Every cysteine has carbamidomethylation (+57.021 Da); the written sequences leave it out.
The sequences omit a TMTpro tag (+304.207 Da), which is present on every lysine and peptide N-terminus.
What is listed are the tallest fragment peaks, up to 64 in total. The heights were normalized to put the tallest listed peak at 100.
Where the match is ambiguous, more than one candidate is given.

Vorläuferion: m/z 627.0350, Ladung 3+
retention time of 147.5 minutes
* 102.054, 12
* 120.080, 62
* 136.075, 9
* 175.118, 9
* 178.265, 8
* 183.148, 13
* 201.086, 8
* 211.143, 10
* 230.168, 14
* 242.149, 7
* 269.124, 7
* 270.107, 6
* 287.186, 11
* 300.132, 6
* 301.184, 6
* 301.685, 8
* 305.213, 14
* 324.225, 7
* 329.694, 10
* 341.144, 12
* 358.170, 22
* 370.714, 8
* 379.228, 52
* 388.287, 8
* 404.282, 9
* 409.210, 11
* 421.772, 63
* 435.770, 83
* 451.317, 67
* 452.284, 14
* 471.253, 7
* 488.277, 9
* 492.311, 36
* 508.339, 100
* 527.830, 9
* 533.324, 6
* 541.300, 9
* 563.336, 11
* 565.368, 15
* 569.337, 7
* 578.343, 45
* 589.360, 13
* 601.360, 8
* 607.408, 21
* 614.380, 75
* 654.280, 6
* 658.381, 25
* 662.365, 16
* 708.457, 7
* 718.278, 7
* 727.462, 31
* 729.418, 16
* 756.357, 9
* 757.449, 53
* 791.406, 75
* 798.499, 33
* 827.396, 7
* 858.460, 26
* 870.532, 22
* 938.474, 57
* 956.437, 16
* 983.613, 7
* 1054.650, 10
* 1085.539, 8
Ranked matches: {"VANVS[Phospho]LLALYK": "moderate", "VANS[Phospho]VLLALYK": "very weak"}
Neutral mass: 1878.083 Da
Peak identities, assuming the first:
imm. Y	136.075
intact tag	305.213
b1	404.282
y1	451.317
b3	589.360
y2	614.380
y3	727.462
b5-H3PO4	757.449
y4	798.499
b6-H3PO4	870.532
b7-H3PO4	983.613
b8-H3PO4	1054.650

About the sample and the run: Recorded for this sample: fraction: 1. Proteolytic enzyme: trypsin. Dissociation method: HCD.